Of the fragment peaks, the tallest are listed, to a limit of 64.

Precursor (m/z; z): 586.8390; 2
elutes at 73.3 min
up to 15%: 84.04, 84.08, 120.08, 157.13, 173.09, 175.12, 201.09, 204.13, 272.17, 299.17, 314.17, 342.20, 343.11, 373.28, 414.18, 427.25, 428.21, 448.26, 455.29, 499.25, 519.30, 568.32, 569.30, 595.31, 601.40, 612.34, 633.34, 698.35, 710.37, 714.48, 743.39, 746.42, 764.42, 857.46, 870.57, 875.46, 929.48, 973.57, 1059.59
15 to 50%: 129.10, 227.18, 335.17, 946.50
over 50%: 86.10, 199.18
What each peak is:
| m/z | ion |
|---|---|
| 86.10 | imm L/I |
| 199.18 | a2 |
| 227.18 | b2 |
| 946.50 | y9 |
| 335.17 | y3 |
| 129.10 | y1-18 |
| 746.42 | y7 |
| 204.13 | y2 |
| 875.46 | y8 |
| 633.34 | y6 |
| 173.09 | int. AE-28 |
| 201.09 | int. AE |
| 448.26 | y4 |
| 299.17 | int. LNA |
| 314.17 | int. LAE |
| 519.30 | y5 |
| 84.08 | imm K-17 |
| 1059.59 | y10 |
| 428.21 | int. AELN |
| 84.04 | imm E-18 |
| 427.25 | b4 |
| 857.46 | y8-18 |
| 929.48 | y9-17 |
Interpretation: LLAELNAIMGK [almost certain]
PTMs: none | Chemical formula: C52H93N13O15S | Monoisotopic mass: 1171.6635 Da | Intensity explained: 80% | Backbone bonds with an ion: 9 of 10 | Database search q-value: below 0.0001 | Protein: MORC family CW-type zinc finger protein 3 (Morc3, F7BJB9) | Protein positions: 181-191 | Species: Mus musculus | Measured neutral mass: 1171.663 Da | Order not shown by the fragments: G10-K11

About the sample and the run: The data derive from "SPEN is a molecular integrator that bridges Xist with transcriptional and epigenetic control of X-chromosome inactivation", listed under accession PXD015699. Taxonomy: Mus musculus. Conditions of this sample: material: nuclear extract; extract: GFP-trap immunoprecipitate. Digestion protease: trypsin. Fragmentation: HCD; instrument: Q Exactive HF-X.